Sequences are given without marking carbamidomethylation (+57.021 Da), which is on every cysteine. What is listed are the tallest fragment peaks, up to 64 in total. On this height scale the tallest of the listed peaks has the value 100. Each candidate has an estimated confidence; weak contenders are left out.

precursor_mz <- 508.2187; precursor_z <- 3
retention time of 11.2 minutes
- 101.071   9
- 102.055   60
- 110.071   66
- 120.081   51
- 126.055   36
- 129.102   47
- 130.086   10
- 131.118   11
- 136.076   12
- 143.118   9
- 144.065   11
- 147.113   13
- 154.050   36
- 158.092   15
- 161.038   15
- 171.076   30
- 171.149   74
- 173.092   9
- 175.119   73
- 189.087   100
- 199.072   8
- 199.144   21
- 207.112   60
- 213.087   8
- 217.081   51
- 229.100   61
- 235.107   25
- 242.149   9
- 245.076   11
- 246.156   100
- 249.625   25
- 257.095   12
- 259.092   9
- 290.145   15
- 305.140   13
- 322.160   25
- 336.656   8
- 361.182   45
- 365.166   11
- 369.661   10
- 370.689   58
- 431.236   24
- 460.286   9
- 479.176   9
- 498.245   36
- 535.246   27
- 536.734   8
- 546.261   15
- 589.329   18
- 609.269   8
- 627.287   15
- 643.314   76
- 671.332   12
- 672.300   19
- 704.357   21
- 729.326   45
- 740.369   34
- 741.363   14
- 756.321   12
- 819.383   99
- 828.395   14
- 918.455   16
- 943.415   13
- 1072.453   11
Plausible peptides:
  SESFEDVGHSSDAR (99%)
Chemical formula: C61H91N19O27
Precursor error: +0.7 ppm
Matched intensity: 40%
Source protein: Cytochrome b5 type B (CYB5B, O43169)
Position in protein: 75-88
Species: Homo sapiens
Observed mass: 1521.634 Da
Identified fragments: 102.055 (Imm-E) | 110.071 (Imm-H) | 120.081 (Imm-F) | 158.092 (y1-NH3+) | 175.119 (y1+) | 189.087 (a2+) | 199.072 (b2-H2O+) | 217.081 (b2+) | 246.156 (y2+) | 336.656 (y6++) | 361.182 (y3+) | 365.166 (y7++) | 479.176 (SFED internal) | 535.246 (y5+) | 536.734 (y10++) | 672.300 (y6+) | 729.326 (y7+) | 828.395 (y8+) | 943.415 (y9+) | 1072.453 (y10+)

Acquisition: This one is from Homo sapiens. Sample details: run type: fraction series; material: post-mortem brain tissue; clinical group: dementia; fraction: ERLIC fraction 11. MS/MS fragmentation: HCD.